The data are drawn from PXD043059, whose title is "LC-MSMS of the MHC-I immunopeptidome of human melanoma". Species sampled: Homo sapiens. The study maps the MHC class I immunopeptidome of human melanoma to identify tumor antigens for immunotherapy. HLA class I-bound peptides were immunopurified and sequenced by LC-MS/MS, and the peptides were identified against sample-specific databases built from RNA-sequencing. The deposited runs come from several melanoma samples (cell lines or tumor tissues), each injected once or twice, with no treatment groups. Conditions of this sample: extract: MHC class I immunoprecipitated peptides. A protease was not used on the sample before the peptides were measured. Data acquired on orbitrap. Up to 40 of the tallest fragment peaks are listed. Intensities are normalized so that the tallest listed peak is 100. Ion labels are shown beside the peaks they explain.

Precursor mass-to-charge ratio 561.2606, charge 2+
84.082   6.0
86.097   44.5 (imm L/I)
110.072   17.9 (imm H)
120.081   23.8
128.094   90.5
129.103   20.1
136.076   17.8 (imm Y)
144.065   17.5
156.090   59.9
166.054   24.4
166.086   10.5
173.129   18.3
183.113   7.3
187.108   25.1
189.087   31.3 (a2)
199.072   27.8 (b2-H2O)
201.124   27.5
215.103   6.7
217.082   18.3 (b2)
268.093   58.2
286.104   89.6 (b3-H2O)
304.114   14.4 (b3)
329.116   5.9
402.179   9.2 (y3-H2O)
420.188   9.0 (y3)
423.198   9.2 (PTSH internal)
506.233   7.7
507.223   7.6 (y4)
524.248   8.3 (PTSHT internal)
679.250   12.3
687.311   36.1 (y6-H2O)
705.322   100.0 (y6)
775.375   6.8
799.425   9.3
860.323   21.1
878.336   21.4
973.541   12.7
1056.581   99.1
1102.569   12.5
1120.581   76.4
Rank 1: DTSLPTSHTY (0.99)
Elemental formula: C48H72N12O19 | Calculated mass: 1120.5037 Da | Mass error: +2.7 ppm | Taxon: Homo sapiens | Residues whose order the peaks leave open: D1-T2, P5-T6, H8-Y10